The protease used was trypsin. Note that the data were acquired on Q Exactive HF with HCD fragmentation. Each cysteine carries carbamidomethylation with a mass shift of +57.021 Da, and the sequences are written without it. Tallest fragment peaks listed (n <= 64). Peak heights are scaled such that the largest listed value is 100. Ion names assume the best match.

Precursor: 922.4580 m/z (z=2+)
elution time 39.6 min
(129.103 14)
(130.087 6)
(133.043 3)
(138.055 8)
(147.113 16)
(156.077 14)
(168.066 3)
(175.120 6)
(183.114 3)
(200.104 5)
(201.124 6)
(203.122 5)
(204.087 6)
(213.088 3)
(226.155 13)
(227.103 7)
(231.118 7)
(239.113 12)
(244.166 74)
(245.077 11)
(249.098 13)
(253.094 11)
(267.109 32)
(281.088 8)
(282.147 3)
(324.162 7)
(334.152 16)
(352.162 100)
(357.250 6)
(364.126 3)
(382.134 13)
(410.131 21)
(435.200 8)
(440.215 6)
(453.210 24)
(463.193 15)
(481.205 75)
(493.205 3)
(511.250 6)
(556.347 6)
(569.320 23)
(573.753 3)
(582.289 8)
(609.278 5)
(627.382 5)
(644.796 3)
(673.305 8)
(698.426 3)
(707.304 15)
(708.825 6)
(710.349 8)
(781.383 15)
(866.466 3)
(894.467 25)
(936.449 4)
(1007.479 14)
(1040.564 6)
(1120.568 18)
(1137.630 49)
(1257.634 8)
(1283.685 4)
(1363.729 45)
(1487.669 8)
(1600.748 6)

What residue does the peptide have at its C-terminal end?
Residue: lysine (K).

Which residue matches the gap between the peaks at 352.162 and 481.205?
Between the peaks lies a gap of 129.043, matching glutamate (E), for which the residue mass is 129.043.

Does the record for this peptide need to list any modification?
Yes, deamidation on N2.

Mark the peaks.
- 129.103: y1-H2O
- 130.087: y1-NH3
- 147.113: y1
- 200.104: int(AAG)
- 226.155: y2-H2O
- 227.103: int(EP)
- 239.113: int(HE-CO)
- 244.166: y2
- 249.098: int(HE-H2O)
- 253.094: int(N[Deamidated]H)
- 267.109: int(HE)
- 282.147: int(PPS)
- 324.162: a3
- 334.152: b3-H2O
- 352.162: b3
- 357.250: y3
- 364.126: int(N[Deamidated]HE-H2O)
- 382.134: int(N[Deamidated]HE)
- 440.215: int(PPSSA)
- 453.210: a4
- 463.193: b4-H2O
- 481.205: b4
- 493.205: int(HEPE)
- 511.250: int(PPSSAA)
- 556.347: y6
- 569.320: y13(2+)
- 573.753: b11(2+)
- 609.278: b12(2+)
- 627.382: y7
- 644.796: b13(2+)
- 673.305: b14(2+)
- 698.426: y8
- 707.304: b6
- 708.825: b15(2+)
- 1040.564: y12
- 1137.630: y13
- 1363.729: y15
- 1487.669: b16
- 1600.748: b17

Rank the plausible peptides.
VN[Deamidated]HEPEPPSSAAAGAALPK, 98%

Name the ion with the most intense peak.
m/z 352.162 corresponds to b3, i.e. the first 3 residues (VNH), charge 1+.

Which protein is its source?
Bridging integrator 1 (BIN1, A0ABI7YY02), residues 327 to 345.

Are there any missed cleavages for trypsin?
No missed sites.

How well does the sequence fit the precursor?
theoretical_mz=922.4629; error=-5.3 ppm.